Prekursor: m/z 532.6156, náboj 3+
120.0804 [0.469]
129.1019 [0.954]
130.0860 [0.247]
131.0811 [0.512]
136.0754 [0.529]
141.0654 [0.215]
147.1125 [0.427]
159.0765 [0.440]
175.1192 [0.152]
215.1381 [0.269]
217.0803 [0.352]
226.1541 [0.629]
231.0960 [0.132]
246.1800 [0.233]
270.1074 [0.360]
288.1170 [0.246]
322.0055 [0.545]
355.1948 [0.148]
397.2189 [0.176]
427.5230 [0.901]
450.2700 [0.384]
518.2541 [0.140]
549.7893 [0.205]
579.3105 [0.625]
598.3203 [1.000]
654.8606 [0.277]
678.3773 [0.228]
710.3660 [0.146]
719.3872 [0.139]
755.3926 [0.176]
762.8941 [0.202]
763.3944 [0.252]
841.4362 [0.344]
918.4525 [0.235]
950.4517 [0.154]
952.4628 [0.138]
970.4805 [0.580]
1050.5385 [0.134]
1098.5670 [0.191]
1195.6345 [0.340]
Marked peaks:
m/z 120.0804: immonium F
m/z 129.1019: y1-18
m/z 130.0860: y1-17
m/z 131.0811: a2
m/z 136.0754: immonium Y
m/z 141.0654: b2-18
m/z 147.1125: y1
m/z 159.0765: b2
m/z 217.0803: internal SE
m/z 226.1541: internal PK
m/z 246.1800: y2
m/z 270.1074: b3-18
m/z 288.1170: b3
m/z 355.1948: internal PKE
m/z 450.2700: y4
m/z 549.7893: y9^2
m/z 579.3105: y5
m/z 598.3203: y10^2
m/z 654.8606: y11^2
m/z 678.3773: y6
m/z 710.3660: y12-18^2
m/z 719.3872: y12^2
m/z 755.3926: b7
m/z 762.8941: y13^2
m/z 763.3944: y13^2 isotope
m/z 841.4362: y7
m/z 918.4525: b8
m/z 952.4628: y8-18
m/z 970.4805: y8
m/z 1098.5670: y9
m/z 1195.6345: y10
Peptide call: ASELPKEYVEGFVK
Estimated confidence: 99%
Alternative assignments: none
Formula: C74H114N16O23; Error: +0.4 ppm; Share of listed intensity explained: 81%; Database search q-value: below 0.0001; Protein match: Leucine--tRNA ligase (leuS, A0ABM5M0D6); Protein's organism: Bacillus atrophaeus; Observed mass: 1594.825 Da

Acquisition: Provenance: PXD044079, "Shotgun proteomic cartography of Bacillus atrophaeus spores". Organism of origin: Bacillus atrophaeus ATCC 9372. Sample details: strain: ATCC 9372; material: spores; extract: SDS-PAGE single band, trypsin digest. The peptides come from proteins digested with trypsin. The peptides were measured on Q Exactive HF.